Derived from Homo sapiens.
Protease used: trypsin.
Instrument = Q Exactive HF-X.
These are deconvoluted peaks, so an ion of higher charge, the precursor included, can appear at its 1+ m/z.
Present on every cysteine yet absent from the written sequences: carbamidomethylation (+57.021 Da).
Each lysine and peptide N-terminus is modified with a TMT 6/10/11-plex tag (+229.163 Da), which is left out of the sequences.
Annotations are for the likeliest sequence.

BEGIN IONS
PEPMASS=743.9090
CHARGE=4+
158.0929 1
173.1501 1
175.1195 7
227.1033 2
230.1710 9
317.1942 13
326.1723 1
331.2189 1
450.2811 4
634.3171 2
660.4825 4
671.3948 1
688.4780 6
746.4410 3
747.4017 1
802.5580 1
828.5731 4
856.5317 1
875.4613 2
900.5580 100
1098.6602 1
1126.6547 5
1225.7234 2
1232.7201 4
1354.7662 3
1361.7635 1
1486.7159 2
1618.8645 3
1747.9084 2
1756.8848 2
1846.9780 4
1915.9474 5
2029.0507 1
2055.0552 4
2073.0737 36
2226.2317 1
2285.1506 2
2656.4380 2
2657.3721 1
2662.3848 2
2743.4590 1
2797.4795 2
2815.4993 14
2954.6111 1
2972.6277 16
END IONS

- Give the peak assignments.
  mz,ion
175.1195,y1 +R
317.1942,y3 +AA
634.3171,y6 +TTD
747.4017,y7 +L
875.4613,y8 +Q
1232.7201,y9 +K
1361.7635,y10 +E
1618.8645,y12 +EQ
1747.9084,y13 +E
1846.9780,y14 +V
2073.0737,y16 +PE
2285.1506,y18 +PD
331.2189,b1 +T
688.4780,b2 +K
900.5580,b4 +PD
1126.6547,b6 +PE
1225.7234,b7 +V
1354.7662,b8 +E
2226.2317,b13
2656.4380,b17
158.0929,y1-NH3
2055.0552,y16-H2O
660.4825,a2
1098.6602,a6
2972.6277,prec
227.1033,PE internal
326.1723,PEV internal
230.1710,tag ion

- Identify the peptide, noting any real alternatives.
  - TKPDPEVEEQEKQLTTDAAR (prob. 99%)

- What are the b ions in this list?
  b1, b2, b4, b6, b7, b8, b13 and b17.

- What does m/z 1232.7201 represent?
  m/z 1232.7201 is due to y9, that is, the last 9 residues (KQLTTDAAR), charge 1+.

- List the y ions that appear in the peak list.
  y1, y3, y6, y7, y8, y9, y10, y12, y13, y14, y16 and y18.

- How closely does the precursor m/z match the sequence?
  The mass error is -0.1 ppm, as the calculated m/z is 743.9090.